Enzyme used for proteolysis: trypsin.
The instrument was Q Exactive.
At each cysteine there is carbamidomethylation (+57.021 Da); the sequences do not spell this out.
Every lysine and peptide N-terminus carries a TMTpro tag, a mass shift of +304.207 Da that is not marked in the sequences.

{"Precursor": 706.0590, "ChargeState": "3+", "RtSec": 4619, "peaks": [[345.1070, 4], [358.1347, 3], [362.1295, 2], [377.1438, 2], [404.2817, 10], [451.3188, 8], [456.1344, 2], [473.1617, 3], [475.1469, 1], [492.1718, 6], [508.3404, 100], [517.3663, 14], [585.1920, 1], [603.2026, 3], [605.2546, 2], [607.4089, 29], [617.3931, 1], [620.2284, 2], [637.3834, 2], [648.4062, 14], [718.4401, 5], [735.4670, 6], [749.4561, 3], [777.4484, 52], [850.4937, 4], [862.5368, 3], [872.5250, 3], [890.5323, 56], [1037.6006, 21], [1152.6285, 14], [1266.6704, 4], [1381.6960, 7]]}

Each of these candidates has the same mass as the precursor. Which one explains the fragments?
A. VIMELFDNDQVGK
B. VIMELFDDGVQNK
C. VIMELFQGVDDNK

Option: A; peptide: VIMELFDNDQVGK. Matched b and y ions per candidate: 14 for A, 8 for B and 7 for C.

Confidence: 99%
Fragment annotation:
358.1347  int NDQ
377.1438  int FDN
404.2817  b1
451.3188  y1
473.1617  int DNDQ
492.1718  int FDND
508.3404  y2
517.3663  b2
607.4089  y3
648.4062  b3
718.4401  y4-17
735.4670  y4
749.4561  a4
777.4484  b4
850.4937  y5
862.5368  a5
872.5250  b5-18
890.5323  b5
1037.6006  b6
1152.6285  b7
1266.6704  b8
1381.6960  b9